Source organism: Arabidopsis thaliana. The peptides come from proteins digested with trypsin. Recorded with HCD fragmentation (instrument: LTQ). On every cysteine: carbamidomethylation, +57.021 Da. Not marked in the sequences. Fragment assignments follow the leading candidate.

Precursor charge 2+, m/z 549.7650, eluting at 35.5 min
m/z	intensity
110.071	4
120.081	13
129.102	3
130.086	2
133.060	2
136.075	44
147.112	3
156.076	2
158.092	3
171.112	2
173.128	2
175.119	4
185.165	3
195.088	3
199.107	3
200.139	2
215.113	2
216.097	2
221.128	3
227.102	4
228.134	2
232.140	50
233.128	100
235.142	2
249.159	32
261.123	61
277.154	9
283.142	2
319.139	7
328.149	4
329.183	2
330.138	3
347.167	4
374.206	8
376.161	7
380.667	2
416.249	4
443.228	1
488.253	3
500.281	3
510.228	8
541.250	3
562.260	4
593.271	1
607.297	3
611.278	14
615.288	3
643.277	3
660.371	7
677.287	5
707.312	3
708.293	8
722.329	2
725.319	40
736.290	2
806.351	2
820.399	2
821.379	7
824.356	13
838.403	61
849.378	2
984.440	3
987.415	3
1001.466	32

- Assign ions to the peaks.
  175.119 y1
232.140 y2
347.167 y3
510.228 y4
611.278 y5
725.319 y6
838.403 y7
1001.466 y8
261.123 b2
374.206 b3
488.253 b4
158.092 y1-NH3
215.113 y2-NH3
330.138 y3-NH3
593.271 y5-H2O
707.312 y6-H2O
708.293 y6-NH3
820.399 y7-H2O
821.379 y7-NH3
984.440 y8-NH3
849.378 b7-H2O
233.128 a2
541.250 precursor-NH3 2+
200.139 int LN-CO
216.097 int NT
228.134 int LN
249.159 int YL-CO
277.154 int YL
329.183 int LNT
136.075 imm(Y)

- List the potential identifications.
  PYLNTYDGR
Match probability: 99%

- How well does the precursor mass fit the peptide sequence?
  Computed m/z 549.7644, giving +1.2 ppm error.

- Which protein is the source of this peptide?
  Small ribosomal subunit protein eS4z (RPS4A, Q93VH9), residues 137 to 145 (other genes whose proteins hold it: 9).

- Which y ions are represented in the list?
  y1, y2, y3, y4, y5, y6, y7 and y8.